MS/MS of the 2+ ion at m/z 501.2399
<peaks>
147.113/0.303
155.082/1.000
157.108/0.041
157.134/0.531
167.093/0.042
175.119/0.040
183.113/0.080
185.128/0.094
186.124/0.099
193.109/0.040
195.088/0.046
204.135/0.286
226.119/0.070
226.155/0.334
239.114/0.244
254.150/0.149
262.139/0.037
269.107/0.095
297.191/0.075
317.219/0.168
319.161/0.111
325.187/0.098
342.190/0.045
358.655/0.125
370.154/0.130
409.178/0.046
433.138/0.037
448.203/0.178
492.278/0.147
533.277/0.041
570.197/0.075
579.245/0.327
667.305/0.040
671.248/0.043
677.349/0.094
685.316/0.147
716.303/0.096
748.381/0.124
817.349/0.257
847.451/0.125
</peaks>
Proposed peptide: AITHMEGDK
Est. probability: 99%
Mods: none; Formula: C41H68N12O15S; Intensity explained: 37%; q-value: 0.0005; Measured neutral mass: 1000.465 Da; Residues whose order the peaks leave open: A1-I2
Peaks accounted for:
<peaks>
147.113/0.303 [y1]
155.082/1.000 [?]
157.108/0.041 [?]
157.134/0.531 [a2]
167.093/0.042 [?]
175.119/0.040 [?]
183.113/0.080 [?]
185.128/0.094 [b2]
186.124/0.099 [?]
193.109/0.040 [?]
195.088/0.046 [?]
204.135/0.286 [?]
226.119/0.070 [?]
226.155/0.334 [?]
239.114/0.244 [?]
254.150/0.149 [?]
262.139/0.037 [y2]
269.107/0.095 [?]
297.191/0.075 [?]
317.219/0.168 [?]
319.161/0.111 [y3]
325.187/0.098 [?]
342.190/0.045 [?]
358.655/0.125 [y6(2+)]
370.154/0.130 [int(THM)]
409.178/0.046 [y7(2+)]
433.138/0.037 [int(MEGD)]
448.203/0.178 [y4]
492.278/0.147 [?]
533.277/0.041 [?]
570.197/0.075 [?]
579.245/0.327 [y5]
667.305/0.040 [?]
671.248/0.043 [?]
677.349/0.094 [?]
685.316/0.147 [?]
716.303/0.096 [y6]
748.381/0.124 [?]
817.349/0.257 [y7]
847.451/0.125 [?]
</peaks>

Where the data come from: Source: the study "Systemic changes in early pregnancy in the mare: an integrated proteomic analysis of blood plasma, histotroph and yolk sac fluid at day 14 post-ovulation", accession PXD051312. The biological material was derived from Equus caballus. Proteins were digested with trypsin. Fragmented using HCD.